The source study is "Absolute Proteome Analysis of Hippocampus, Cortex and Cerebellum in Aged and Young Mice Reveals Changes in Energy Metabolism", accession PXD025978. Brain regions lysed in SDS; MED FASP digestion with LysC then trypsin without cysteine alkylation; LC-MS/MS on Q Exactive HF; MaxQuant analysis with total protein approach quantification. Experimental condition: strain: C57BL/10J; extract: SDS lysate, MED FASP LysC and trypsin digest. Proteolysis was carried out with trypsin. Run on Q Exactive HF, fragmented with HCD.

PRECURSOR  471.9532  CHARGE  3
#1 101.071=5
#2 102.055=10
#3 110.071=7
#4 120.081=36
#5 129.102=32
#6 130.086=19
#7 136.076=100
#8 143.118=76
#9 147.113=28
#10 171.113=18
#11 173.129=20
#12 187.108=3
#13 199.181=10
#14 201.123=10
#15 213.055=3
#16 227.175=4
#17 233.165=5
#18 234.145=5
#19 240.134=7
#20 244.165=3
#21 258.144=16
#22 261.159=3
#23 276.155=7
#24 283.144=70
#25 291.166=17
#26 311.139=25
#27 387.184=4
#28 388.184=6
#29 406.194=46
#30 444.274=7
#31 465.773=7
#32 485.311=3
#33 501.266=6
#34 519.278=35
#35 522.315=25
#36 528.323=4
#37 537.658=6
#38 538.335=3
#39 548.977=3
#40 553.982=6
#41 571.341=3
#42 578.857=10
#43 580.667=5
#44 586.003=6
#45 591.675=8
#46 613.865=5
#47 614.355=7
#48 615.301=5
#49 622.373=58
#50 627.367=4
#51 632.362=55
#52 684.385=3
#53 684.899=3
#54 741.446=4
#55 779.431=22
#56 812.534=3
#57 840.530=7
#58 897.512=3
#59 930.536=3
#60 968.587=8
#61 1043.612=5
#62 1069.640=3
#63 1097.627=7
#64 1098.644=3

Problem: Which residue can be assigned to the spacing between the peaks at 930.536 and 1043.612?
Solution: Observed 113.076, residue mass 113.084, matched to leucine or isoleucine (L/I).

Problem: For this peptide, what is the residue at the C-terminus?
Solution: Lysine, symbol K.

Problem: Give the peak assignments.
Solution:
* 147.113 = y1
* 276.155 = y2
* 930.536 = y8
* 465.773 = y8^2
* 1043.612 = y9
* 522.315 = y9^2
* 578.857 = y10^2
* 622.373 = y11^2
* 171.113 = b2
* 258.144 = b3
* 129.102 = y1-18
* 130.086 = y1-17
* 387.184 = y3-17
* 613.865 = y11-17^2
* 240.134 = b3-18
* 143.118 = a2
* 101.071 = imm Q
* 102.055 = imm E

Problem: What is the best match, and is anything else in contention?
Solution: GLSILLRGTVQEK (confidence 0.99)

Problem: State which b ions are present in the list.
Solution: b2 and b3.